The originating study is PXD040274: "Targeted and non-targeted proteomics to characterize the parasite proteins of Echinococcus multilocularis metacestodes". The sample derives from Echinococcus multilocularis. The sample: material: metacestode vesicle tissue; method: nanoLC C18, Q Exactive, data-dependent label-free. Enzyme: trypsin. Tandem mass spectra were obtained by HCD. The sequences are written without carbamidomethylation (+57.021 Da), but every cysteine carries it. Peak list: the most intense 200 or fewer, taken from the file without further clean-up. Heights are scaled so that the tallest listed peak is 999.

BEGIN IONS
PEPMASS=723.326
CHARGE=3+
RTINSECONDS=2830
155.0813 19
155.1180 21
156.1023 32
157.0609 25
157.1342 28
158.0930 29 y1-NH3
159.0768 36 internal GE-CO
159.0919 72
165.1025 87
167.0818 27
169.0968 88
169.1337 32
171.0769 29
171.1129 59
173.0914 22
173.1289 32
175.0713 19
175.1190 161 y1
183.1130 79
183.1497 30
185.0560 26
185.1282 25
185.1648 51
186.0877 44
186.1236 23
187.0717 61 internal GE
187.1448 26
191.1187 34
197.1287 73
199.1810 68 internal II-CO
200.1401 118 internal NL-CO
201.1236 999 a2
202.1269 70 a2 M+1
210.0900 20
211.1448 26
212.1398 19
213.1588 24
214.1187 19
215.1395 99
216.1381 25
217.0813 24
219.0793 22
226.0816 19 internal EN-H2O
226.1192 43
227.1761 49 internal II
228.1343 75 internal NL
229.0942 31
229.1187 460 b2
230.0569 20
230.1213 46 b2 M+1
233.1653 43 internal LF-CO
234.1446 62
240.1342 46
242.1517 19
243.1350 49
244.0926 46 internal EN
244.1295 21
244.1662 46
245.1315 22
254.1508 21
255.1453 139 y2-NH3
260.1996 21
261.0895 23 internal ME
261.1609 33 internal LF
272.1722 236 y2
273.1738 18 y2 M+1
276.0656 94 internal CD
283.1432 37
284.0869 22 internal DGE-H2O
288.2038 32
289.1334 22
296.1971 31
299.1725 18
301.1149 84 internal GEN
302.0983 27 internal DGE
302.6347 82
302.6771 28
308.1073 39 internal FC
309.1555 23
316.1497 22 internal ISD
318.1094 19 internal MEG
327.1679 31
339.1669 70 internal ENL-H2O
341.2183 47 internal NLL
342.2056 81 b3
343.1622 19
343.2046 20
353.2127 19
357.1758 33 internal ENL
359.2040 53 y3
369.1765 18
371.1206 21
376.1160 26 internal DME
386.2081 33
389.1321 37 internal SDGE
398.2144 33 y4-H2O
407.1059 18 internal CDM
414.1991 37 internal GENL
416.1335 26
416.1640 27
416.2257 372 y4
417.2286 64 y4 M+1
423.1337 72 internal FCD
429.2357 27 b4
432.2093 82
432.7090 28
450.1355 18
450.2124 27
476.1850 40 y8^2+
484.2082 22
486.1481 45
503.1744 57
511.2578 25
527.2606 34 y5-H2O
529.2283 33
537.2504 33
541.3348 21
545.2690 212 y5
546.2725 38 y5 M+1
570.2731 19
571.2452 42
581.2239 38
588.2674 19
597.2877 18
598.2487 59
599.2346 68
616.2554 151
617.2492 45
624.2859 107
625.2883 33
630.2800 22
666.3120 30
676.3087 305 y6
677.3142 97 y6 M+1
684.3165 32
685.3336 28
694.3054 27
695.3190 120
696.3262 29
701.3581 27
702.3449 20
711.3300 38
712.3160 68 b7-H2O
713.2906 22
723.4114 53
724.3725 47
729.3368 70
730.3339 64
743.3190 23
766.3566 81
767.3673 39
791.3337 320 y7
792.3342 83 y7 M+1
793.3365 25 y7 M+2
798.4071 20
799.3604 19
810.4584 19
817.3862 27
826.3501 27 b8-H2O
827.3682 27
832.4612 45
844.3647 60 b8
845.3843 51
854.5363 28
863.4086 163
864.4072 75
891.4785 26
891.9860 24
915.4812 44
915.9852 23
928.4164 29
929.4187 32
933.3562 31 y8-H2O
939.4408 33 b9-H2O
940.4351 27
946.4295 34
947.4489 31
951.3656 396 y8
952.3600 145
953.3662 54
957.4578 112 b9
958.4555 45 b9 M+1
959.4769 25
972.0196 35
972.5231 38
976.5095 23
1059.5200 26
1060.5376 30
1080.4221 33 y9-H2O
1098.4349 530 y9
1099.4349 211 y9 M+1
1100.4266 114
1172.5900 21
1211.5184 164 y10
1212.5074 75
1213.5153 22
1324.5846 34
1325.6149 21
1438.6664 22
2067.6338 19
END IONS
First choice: DIISDGENLLFCDMEGSPR
Estimated probability: 0.99
Chemical formula: C90H142N24O34S2
Calculated monoisotopic mass: 2166.9562 Da
Source protein: ATP-dependent (S)-NAD(P)H-hydrate dehydratase (EmuJ_000434000, A0A068XXG3)
Protein's organism: Echinococcus multilocularis
Measured neutral mass: 2166.956 Da